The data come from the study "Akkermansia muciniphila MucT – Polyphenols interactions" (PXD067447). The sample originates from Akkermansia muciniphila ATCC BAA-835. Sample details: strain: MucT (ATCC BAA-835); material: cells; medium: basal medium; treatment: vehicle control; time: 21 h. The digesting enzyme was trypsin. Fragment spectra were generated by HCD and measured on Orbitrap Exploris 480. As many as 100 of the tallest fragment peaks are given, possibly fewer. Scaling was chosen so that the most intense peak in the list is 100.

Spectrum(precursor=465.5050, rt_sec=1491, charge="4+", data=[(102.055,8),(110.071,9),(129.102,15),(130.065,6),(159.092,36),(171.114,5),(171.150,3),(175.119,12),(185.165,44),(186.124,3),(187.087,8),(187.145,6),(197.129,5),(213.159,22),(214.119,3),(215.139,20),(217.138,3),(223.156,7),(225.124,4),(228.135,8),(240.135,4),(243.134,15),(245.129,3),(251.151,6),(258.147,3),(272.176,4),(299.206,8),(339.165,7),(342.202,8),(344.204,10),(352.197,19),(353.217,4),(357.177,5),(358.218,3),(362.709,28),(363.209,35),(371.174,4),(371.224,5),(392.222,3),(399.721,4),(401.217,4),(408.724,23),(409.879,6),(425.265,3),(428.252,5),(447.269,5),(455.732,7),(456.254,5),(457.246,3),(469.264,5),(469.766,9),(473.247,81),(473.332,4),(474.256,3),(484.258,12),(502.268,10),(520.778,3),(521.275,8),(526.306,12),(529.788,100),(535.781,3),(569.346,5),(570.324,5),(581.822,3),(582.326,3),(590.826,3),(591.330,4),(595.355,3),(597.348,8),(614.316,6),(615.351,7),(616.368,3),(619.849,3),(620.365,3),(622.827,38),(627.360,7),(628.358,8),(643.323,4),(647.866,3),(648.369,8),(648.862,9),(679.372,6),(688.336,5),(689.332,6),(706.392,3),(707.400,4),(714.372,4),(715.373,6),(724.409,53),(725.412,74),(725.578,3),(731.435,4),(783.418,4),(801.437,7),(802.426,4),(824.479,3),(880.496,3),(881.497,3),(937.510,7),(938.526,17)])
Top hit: EKMILWLEENGKGRR
Assignment confidence: confident, 99%
Formula: C81H135N25O23S; Error: +1.4 ppm; Matched intensity: 38%; Bond coverage: 8 of 14; Organism: Akkermansia muciniphila; Neutral mass: 1857.991 Da
Assigned peaks:
- 175.119: y1 +R
- 344.204: y6 2+
- 408.724: y7 2+ +E
- 473.247: y8 2+ +E
- 529.788: y9 2+ +L
- 622.827: y10 2+ +W
- 679.372: y11 2+ +L
- 258.147: b2 +EK
- 502.268: b4 +MI
- 615.351: b5 +L
- 801.437: b6 +W
- 401.217: b6 2+
- 399.721: y7-H2O 2+
- 520.778: y9-H2O 2+
- 521.275: y9-NH3 2+
- 614.316: y10-NH3 2+
- 240.135: b2-H2O
- 371.174: b3-H2O
- 484.258: b4-H2O
- 597.348: b5-H2O
- 783.418: b6-H2O
- 102.055: a1
- 358.218: internal MIL
- 159.092: imm. W
Apparently also in the isolation window: VLELGGVPTTHIR/3 at m/z 464.61, with b2 213.159, b3 342.202, y4 526.306, y5 627.360, y6 724.409, y8 880.496